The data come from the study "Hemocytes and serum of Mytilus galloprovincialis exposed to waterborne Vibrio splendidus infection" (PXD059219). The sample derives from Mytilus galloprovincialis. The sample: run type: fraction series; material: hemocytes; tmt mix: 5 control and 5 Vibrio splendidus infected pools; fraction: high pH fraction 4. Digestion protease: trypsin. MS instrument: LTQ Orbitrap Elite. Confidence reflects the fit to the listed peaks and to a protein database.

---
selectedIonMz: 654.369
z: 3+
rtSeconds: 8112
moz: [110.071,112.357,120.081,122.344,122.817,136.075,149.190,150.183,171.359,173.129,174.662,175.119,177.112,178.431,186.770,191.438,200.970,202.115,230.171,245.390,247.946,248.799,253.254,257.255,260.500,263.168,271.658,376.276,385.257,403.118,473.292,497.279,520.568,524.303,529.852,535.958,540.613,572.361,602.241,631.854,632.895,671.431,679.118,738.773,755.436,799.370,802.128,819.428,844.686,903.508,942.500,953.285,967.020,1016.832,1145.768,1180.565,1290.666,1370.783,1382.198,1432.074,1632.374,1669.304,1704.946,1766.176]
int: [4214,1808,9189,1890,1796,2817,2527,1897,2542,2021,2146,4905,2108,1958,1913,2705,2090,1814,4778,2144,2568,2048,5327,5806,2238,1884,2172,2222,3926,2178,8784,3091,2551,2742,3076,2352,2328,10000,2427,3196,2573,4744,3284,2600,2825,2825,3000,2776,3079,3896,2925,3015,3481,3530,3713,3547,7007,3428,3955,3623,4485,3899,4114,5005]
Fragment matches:
y1: 175.119
y3: 385.257
y6: 755.436
y11: 1290.666
b2: 473.292
b3: 572.361
b4: 671.431
b7-H2O: 942.500
Imm-F: 120.081
cleaved tag: 230.171
Peptide call: DK[+229.1629]VVSSDVFQELPLR (moderate, 70%); or something unlisted (very weak, 30%)
Observed mass: 1960.085 Da